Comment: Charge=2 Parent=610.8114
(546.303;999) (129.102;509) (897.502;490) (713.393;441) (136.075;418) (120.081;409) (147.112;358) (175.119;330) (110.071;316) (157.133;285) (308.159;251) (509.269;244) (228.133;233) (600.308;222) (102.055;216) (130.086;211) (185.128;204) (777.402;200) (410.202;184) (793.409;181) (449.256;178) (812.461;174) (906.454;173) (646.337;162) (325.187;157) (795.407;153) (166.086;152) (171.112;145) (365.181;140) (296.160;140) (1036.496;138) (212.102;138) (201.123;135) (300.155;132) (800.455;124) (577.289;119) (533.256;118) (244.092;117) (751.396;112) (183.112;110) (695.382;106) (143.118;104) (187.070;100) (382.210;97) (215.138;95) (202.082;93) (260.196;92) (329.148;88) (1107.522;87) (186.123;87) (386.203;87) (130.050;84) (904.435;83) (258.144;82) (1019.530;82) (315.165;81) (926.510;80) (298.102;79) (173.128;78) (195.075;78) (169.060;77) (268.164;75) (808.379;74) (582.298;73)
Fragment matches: y1 +K at 147.11; y4 +EEQ at 533.26; y5 +L at 646.34; y6 +F at 793.41; y8 +DQ at 1036.50; y9 +A at 1107.52; b2 +LA at 185.13; b3 +D at 300.16; y1-H2O at 129.10; y1-NH3 at 130.09; y2-NH3 at 258.14; y3-H2O at 386.20; y7-NH3 at 904.44; b4-H2O at 410.20; a2 at 157.13; Imm-E at 102.06; Imm-F at 120.08
Likeliest peptide: LADQFLEEQK (0.99)
PTMs: none | Chemical formula: C54H85N13O19 | Matched intensity: 30% | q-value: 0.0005 | From protein: Protein GOLM2 (GOLM2, Q6P4E1) | Location: 183-192 | Taxon: Homo sapiens

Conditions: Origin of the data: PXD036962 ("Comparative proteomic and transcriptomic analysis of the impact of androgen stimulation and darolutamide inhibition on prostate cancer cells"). The biological material was derived from Homo sapiens. Androgen-sensitive VCaP prostate cancer cells were stimulated with the synthetic androgen R1881 and treated with the AR antagonist darolutamide, and profiled by label-free proteomics at two time points. The study compares protein responses with transcript responses to androgen stimulation and AR inhibition. The sample: strain: VCaP; material: prostate cancer cell line. The proteins had been digested by trypsin. Mass spectrometer: Q Exactive Plus. Fragmentation method: HCD.